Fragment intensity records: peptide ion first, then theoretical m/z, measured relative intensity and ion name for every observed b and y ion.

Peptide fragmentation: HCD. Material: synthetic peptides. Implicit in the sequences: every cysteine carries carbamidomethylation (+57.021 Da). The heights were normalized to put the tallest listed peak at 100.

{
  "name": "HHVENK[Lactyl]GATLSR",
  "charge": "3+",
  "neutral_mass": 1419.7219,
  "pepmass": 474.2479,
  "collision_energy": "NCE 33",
  "peaks": [[138.066, 1, "b2++"], [175.119, 15, "y1"], [238.645, 3, "y4++"], [252.122, 1, "b4++"], [262.151, 16, "y2"], [275.125, 47, "b2"], [309.143, 2, "b5++"], [374.194, 15, "b3"], [375.235, 22, "y3"], [402.732, 4, "y7++"], [409.201, 20, "b6++"], [437.712, 8, "b7++"], [476.283, 57, "y4"], [503.236, 10, "b4"], [547.320, 38, "y5"], [604.341, 100, "y6"], [617.279, 23, "b5"], [804.457, 5, "y7"], [817.395, 2, "b6"], [874.417, 5, "b7"], [918.500, 2, "y8"], [945.454, 1, "b8"]]
}

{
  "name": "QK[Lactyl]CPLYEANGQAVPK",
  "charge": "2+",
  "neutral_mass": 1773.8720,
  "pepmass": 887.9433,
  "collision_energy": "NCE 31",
  "peaks": [[147.113, 18, "y1"], [244.166, 100, "y2"], [329.182, 75, "b2"], [343.234, 8, "y3"], [357.201, 1, "y7++"], [414.271, 12, "y4"], [496.231, 3, "b7++"], [542.330, 1, "y5"], [599.351, 5, "y6"], [643.841, 4, "y12++"], [699.349, 1, "b5"], [713.394, 6, "y7"], [784.431, 12, "y8"], [913.474, 31, "y9"], [991.455, 1, "b7"], [1076.537, 16, "y10"], [1189.621, 2, "y11"], [1233.557, 5, "b10"], [1286.674, 50, "y12"]]
}

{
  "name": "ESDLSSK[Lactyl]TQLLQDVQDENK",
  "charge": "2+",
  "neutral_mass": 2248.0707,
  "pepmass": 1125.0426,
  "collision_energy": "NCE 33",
  "peaks": [[147.113, 29, "y1"], [261.156, 49, "y2"], [332.109, 60, "b3"], [390.198, 30, "y3"], [505.225, 72, "y4"], [532.225, 27, "b5"], [633.284, 80, "y5"], [732.352, 88, "y6"], [847.379, 75, "y7"], [975.438, 68, "y8"], [1088.522, 100, "y9"], [1201.606, 63, "y10"], [1329.664, 32, "y11"], [1430.712, 66, "y12"]]
}

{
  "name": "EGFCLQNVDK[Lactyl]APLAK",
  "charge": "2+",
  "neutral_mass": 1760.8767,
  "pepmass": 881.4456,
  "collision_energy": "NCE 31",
  "peaks": [[147.113, 20, "y1"], [187.071, 12, "b2"], [218.150, 24, "y2"], [331.234, 6, "y3"], [334.140, 17, "b3"], [407.737, 2, "y7++"], [428.287, 100, "y4"], [457.271, 1, "y8++"], [499.324, 29, "y5"], [514.293, 2, "y9++"], [699.440, 15, "y6"], [714.879, 6, "y12++"], [772.874, 2, "b13++"], [814.467, 29, "y7"], [913.535, 19, "y8"], [1027.578, 39, "y9"], [1155.637, 23, "y10"], [1263.567, 1, "b10"], [1268.721, 13, "y11"], [1428.752, 1, "y12"]]
}

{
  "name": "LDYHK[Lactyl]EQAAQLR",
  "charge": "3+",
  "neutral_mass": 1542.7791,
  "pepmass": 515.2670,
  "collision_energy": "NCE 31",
  "peaks": [[144.605, 1, "y2++"], [175.119, 39, "y1"], [208.634, 2, "y3++"], [229.118, 28, "b2"], [244.153, 5, "y4++"], [265.124, 1, "b4++"], [279.672, 4, "y5++"], [288.203, 21, "y2"], [343.701, 1, "y6++"], [365.182, 5, "b5++"], [392.182, 1, "b3"], [408.222, 1, "y7++"], [416.262, 48, "y3"], [429.703, 11, "b6++"], [487.299, 100, "y4"], [493.733, 16, "b7++"], [508.280, 1, "y8++"], [529.241, 9, "b4"], [529.251, 9, "b8++"], [558.336, 80, "y5"], [576.810, 43, "y9++"], [658.341, 20, "y10++"], [686.394, 32, "y6"], [715.855, 45, "y11++"], [729.357, 9, "b5"], [815.437, 24, "y7"], [858.399, 16, "b6"], [986.458, 6, "b7"], [1015.553, 32, "y8"], [1057.495, 4, "b8"], [1128.532, 1, "b9"], [1152.612, 2, "y9"], [1256.591, 1, "b10"]]
}

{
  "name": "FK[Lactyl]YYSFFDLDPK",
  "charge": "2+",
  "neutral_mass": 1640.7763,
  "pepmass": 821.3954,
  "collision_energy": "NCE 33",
  "peaks": [[147.113, 11, "y1"], [244.166, 100, "y2"], [348.192, 89, "b2"], [359.193, 9, "y3"], [472.277, 11, "y4"], [511.255, 25, "b3"], [528.247, 1, "b7++"], [587.304, 8, "y5"], [674.318, 1, "b4"], [734.372, 9, "y6"], [881.440, 8, "y7"], [908.419, 2, "b6"], [968.472, 18, "y8"], [1131.536, 22, "y9"], [1170.514, 5, "b8"], [1294.599, 29, "y10"], [1494.715, 1, "y11"]]
}